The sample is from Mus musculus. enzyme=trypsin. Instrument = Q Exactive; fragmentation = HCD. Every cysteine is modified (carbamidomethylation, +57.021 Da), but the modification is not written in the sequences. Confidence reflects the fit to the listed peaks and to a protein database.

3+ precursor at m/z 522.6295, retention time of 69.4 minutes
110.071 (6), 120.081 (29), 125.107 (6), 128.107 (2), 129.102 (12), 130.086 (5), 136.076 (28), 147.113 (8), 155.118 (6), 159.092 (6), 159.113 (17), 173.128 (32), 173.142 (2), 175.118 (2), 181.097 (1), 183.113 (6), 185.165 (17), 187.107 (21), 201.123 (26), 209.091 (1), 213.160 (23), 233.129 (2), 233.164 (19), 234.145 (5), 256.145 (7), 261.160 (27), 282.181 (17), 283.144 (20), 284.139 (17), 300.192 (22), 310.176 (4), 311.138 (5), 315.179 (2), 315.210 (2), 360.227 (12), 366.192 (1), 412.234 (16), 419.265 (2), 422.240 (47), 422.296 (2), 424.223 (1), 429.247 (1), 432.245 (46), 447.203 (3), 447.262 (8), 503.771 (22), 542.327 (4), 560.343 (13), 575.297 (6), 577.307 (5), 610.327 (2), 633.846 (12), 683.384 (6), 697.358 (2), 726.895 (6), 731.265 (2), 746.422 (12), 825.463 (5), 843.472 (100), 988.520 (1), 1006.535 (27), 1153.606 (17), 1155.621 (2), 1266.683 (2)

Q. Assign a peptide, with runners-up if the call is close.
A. LSVLFYPWKPTSK, 99%

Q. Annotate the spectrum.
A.
120.081  immonium F
129.102  y_1-H2O
130.086  y_1-NH3
136.076  immonium Y
147.113  y_1
159.113  int. SV-CO
173.128  a_2
183.113  b_2-H2O
185.165  int. VL-CO
187.107  int. SV
201.123  b_2
213.160  int. VL
233.164  int. LF-CO
234.145  y_2
256.145  int. PW-CO
261.160  int. LF
282.181  b_3-H2O
283.144  int. FY-CO
284.139  int. PW
300.192  b_3
311.138  int. FY
315.179  int. WK
360.227  int. VLF
412.234  int. PWK
422.240  y_7++
424.223  int. LFY
432.245  y_4
447.203  int. YPW
447.262  int. SVLF
503.771  y_8++
560.343  b_5
575.297  int. YPWK
577.307  y_9++
633.846  y_10++
683.384  y_11++
726.895  y_12++
746.422  y_6
825.463  y_7-H2O
843.472  y_7
988.520  b_8-H2O
1006.535  b_8
1153.606  y_9
1266.683  y_10